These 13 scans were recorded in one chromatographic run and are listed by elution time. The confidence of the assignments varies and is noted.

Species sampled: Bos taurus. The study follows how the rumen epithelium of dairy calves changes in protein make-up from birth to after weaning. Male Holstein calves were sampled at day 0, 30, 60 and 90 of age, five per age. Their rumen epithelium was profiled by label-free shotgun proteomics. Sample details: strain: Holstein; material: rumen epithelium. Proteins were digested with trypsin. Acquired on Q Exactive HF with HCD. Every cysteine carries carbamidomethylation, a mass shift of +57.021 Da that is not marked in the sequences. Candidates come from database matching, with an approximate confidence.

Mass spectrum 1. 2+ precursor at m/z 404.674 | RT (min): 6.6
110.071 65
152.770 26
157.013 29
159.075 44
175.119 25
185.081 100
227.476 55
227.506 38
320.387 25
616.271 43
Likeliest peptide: SASDGSER
Confidence in the match: 0.25
Peak identities: 159.08 -> b2, 175.12 -> y1

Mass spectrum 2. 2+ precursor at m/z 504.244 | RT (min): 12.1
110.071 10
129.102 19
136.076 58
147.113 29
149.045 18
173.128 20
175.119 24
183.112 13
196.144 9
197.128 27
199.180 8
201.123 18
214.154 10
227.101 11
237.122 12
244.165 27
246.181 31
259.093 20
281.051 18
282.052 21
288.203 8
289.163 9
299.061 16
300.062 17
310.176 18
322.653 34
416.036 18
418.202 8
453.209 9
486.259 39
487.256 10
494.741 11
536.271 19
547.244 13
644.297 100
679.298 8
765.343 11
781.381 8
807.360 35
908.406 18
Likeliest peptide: VTYPEENR
Confidence in the match: 0.99
Stretches of unproven order: none
Peak identities: 136.08 -> imm. Y, 173.13 -> a2, 175.12 -> y1, 183.11 -> b2-H2O, 201.12 -> b2, 227.10 -> int. PE, 259.09 -> int. EE, 289.16 -> y2, 322.65 -> y5^2+, 418.20 -> y3, 547.24 -> y4, 644.30 -> y5, 807.36 -> y6, 908.41 -> y7

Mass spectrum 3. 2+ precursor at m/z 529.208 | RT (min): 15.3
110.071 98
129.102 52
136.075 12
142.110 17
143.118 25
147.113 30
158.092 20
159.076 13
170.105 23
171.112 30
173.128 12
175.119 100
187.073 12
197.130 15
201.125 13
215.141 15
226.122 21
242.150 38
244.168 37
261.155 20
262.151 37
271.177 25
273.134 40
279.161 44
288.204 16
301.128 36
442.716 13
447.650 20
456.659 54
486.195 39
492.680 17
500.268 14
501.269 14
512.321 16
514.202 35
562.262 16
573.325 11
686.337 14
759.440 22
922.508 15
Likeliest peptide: not identified

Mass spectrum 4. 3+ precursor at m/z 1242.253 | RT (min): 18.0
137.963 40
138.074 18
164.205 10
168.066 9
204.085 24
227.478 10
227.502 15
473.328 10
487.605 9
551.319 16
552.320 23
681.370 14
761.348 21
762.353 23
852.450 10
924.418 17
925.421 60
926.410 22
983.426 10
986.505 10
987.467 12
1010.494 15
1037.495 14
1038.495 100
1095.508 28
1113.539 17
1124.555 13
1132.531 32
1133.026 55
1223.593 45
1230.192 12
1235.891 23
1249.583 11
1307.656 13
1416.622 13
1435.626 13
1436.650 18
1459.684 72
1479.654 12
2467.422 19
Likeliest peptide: unidentified

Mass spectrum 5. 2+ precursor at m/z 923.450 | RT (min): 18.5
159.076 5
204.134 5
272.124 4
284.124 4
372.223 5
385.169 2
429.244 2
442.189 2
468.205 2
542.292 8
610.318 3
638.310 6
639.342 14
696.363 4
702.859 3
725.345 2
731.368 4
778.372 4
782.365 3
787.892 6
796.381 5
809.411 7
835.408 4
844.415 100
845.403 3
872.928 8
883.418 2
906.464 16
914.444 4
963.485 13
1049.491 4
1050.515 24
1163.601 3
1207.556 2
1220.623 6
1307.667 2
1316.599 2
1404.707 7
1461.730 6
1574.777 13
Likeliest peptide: no reliable match

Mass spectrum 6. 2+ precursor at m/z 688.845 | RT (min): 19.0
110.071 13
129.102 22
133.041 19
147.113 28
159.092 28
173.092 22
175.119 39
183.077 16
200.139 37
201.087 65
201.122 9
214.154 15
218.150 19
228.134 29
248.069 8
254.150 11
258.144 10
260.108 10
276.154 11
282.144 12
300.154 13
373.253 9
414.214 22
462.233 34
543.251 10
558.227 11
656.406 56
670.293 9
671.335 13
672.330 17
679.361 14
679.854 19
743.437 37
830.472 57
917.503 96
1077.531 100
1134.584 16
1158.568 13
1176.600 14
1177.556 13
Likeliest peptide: EAVCSSSPSVVVR
Confidence in the match: 0.99
Stretches of unproven order: E1-A2, P8-V10
Peak identities: 133.04 -> imm. C(cam), 173.09 -> a2, 175.12 -> y1, 183.08 -> b2-H2O, 201.09 -> b2, 248.07 -> int. CS, 260.11 -> int. VC, 282.14 -> b3-H2O, 300.15 -> b3, 373.25 -> y3, 656.41 -> y6, 743.44 -> y7, 830.47 -> y8, 917.50 -> y9, 1077.53 -> y10, 1176.60 -> y11

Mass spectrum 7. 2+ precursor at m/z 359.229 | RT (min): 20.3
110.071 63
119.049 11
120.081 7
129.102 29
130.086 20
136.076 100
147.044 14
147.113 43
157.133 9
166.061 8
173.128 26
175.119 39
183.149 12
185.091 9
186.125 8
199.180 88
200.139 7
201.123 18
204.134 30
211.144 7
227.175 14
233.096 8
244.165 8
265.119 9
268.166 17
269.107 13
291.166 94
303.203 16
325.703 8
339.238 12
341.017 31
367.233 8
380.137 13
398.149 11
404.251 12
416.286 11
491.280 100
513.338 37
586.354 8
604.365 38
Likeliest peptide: LLSISGK
Confidence in the match: 0.50
Lower-ranked matches: ILSLSGK (0.50)
Peak identities, assuming the first: 129.10 -> y1-H2O, 130.09 -> y1-NH3, 147.11 -> y1, 173.13 -> int. LS-CO, 186.13 -> y2-H2O, 199.18 -> a2, 201.12 -> int. LS, 204.13 -> y2, 227.18 -> b2, 291.17 -> y3, 404.25 -> y4, 491.28 -> y5, 586.35 -> y6-H2O, 604.37 -> y6

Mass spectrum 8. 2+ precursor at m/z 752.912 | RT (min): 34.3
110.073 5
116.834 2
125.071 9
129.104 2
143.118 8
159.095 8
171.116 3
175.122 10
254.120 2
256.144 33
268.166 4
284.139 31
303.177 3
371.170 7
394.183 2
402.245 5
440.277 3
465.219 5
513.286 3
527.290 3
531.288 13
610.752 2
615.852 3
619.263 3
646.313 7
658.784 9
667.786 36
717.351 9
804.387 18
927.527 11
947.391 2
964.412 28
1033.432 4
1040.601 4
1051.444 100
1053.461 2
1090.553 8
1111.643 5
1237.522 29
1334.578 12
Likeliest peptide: NAAHALPATLGALER
Confidence in the match: 0.90
Stretches of unproven order: N1-H4, P7-E14
Peak identities: 110.07 -> imm. H, 175.12 -> y1, 394.18 -> b4, 465.22 -> b5, 527.29 -> y5-H2O, 615.85 -> y12-H2O^2+, 927.53 -> y9, 1040.60 -> y10, 1111.64 -> y11
Looks chimeric with: GLPWSCSADEVQR, charge 2, m/z 752.85; its peaks: 268.17 -> b3, 303.18 -> y2, 402.25 -> y3, 531.29 -> y4, 646.31 -> y5, 717.35 -> y6, 804.39 -> y7, 964.41 -> y8, 1051.44 -> y9, 1237.52 -> y10, 1334.58 -> y11

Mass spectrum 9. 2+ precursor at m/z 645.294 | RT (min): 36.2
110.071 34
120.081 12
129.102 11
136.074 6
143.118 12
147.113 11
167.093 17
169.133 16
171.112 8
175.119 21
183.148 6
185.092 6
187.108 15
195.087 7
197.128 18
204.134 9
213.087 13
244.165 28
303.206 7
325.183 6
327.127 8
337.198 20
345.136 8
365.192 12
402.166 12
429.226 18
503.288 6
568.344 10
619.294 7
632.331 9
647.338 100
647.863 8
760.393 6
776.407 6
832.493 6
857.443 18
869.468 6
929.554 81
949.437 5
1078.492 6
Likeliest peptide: none found

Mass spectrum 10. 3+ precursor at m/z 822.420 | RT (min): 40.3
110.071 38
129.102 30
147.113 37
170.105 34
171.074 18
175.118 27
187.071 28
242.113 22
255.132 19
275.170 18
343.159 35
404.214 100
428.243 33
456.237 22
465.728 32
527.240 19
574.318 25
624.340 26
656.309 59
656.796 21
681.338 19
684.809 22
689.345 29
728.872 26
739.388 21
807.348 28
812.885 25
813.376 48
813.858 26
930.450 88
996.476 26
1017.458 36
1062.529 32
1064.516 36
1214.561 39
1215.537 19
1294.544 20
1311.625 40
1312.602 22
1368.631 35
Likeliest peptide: no peptide assigned

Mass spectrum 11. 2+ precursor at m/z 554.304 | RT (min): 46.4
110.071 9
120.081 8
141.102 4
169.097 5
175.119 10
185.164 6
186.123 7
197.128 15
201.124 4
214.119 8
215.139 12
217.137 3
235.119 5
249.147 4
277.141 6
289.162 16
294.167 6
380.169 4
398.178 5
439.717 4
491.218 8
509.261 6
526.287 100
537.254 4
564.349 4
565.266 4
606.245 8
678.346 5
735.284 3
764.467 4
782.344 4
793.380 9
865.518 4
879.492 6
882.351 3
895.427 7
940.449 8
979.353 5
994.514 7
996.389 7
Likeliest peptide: LDDSLLYLR
Confidence in the match: 0.90
Stretches of unproven order: S4-L5, L6-L8
Peak identities: 175.12 -> y1, 201.12 -> a2, 564.35 -> y4, 764.47 -> y6, 879.49 -> y7, 994.51 -> y8

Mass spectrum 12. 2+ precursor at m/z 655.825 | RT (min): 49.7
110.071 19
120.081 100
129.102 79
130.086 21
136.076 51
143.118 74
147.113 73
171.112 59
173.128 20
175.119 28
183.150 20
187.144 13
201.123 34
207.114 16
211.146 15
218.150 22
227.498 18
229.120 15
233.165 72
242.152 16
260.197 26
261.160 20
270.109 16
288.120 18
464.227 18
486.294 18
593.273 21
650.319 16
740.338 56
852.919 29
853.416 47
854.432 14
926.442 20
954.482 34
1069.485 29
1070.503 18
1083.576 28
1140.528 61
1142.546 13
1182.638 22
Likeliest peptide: AVADTLFEMASR
Confidence in the match: 0.99
Stretches of unproven order: A1-V2, M9-S11
Peak identities: 120.08 -> imm. F, 143.12 -> a2, 171.11 -> b2, 175.12 -> y1, 233.17 -> int. LF-CO, 242.15 -> b3, 261.16 -> int. LF, 270.11 -> int. ADT-H2O, 288.12 -> int. ADT, 464.23 -> y4, 593.27 -> y5, 740.34 -> y6, 853.42 -> y7, 954.48 -> y8, 1069.49 -> y9, 1140.53 -> y10

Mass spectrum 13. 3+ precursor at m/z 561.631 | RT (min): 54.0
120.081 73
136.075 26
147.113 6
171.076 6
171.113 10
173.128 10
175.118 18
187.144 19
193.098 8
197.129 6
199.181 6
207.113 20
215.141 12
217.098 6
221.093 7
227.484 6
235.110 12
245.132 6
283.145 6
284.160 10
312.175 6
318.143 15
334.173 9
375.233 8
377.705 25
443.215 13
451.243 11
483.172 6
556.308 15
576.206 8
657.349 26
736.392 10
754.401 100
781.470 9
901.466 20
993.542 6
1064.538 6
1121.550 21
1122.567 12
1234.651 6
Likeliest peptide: FSTLLGYFPTIMHR
Confidence in the match: 0.99
Stretches of unproven order: F1-S2, T3-L4
Peak identities: 120.08 -> imm. F, 136.08 -> imm. Y, 171.11 -> int. LG, 175.12 -> y1, 193.10 -> int. GY-CO, 207.11 -> a2, 217.10 -> b2-H2O, 221.09 -> int. GY, 235.11 -> b2, 245.13 -> int. IM, 312.18 -> y2, 318.14 -> b3-H2O, 334.17 -> int. LGY, 377.71 -> y6^2+, 443.22 -> y3, 451.24 -> y7^2+, 556.31 -> y4, 657.35 -> y5, 736.39 -> y6-H2O, 754.40 -> y6, 901.47 -> y7, 1064.54 -> y8, 1121.55 -> y9, 1234.65 -> y10